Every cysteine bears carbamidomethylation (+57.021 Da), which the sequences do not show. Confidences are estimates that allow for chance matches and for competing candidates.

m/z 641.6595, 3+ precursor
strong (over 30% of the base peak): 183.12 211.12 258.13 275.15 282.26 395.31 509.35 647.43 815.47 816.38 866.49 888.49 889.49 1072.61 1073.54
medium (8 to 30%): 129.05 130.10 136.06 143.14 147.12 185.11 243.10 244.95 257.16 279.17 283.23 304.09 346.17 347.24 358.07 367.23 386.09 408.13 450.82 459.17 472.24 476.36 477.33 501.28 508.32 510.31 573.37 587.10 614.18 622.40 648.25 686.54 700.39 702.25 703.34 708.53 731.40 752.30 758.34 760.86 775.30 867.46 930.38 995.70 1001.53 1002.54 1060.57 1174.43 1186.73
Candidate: unassigned

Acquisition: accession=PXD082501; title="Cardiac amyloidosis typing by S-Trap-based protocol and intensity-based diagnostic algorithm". organism=Homo sapiens. Conditions of this sample: material: endomyocardial biopsy, amyloid-rich microdissected area; clinical group: cardiac amyloidosis; extract: S-Trap tryptic digest. Protease used: trypsin. Spectra from Orbitrap Fusion, fragmentation method HCD. Low-resolution MS/MS; allow 0.5 m/z on fragment masses.